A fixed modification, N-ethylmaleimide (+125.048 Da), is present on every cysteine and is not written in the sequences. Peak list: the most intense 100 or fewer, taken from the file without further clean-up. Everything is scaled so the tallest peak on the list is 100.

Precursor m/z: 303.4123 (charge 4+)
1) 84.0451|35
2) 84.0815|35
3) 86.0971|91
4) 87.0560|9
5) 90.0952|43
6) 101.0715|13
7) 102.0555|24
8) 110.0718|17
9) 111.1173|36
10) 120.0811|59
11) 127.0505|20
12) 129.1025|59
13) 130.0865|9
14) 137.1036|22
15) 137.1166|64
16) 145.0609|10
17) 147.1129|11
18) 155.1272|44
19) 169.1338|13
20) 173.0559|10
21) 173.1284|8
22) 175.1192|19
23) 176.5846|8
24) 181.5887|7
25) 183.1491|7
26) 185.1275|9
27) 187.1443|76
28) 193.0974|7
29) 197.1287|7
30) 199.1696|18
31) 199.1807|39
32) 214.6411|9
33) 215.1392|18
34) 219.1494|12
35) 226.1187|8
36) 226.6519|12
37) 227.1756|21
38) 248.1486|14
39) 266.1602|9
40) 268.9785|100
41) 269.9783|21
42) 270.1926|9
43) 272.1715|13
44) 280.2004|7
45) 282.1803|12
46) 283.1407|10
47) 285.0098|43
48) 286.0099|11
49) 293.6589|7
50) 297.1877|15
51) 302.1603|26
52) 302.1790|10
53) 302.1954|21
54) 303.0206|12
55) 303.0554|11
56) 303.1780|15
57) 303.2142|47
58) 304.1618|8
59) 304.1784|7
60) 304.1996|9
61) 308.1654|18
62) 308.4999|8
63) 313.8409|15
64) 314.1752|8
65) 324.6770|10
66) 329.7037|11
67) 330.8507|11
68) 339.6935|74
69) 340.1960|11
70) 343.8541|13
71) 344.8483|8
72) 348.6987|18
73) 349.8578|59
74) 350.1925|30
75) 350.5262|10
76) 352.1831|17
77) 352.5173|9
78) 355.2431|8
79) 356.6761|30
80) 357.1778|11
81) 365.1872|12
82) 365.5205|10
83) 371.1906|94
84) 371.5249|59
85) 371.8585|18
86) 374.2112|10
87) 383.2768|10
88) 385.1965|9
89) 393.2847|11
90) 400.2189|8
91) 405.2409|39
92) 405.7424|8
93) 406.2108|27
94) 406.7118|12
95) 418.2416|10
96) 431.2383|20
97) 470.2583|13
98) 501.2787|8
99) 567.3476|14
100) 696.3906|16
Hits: {"VGDKVFM(+15.99)DKR": "99%"}
Elemental formula: C52H87N15O16S | Monoisotopic mass: 1209.6176 Da | Explained intensity: 25% | Bond coverage: 8 of 9 | Species: Drosophila melanogaster
Peak identities:
- imm(K-NH3), 84.0815
- imm(F), 120.0811
- a2, 129.1025
- y1, 175.1192
- y4^2+, 283.1407
- y7^3+, 313.8409
- y7^3+ isotope, 314.1752
- y5-CH4SO^2+, 324.6770
- y8^3+, 352.1831
- y8^3+ isotope, 352.5173
- y5^2+, 356.6761
- y5^2+ isotope, 357.1778
- y9^3+, 371.1906
- y9^3+ isotope, 371.5249
- y9^3+ 2nd isotope, 371.8585
- y6-CH4SO^2+, 374.2112
- b4, 400.2189
- y6^2+, 406.2108
- y6^2+ isotope, 406.7118
- y3, 418.2416
- y7^2+, 470.2583
- y4-CH4SO, 501.2787

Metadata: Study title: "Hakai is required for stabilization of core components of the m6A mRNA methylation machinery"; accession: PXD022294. The sample is from Drosophila melanogaster. Conditions of this sample: strain: S2R+; material: cells; silac mix: Hakai knockdown (heavy) vs lacZ control knockdown (light), forward. Proteins were proteolysed with trypsin. Which instrument and fragmentation? Q Exactive Plus and HCD.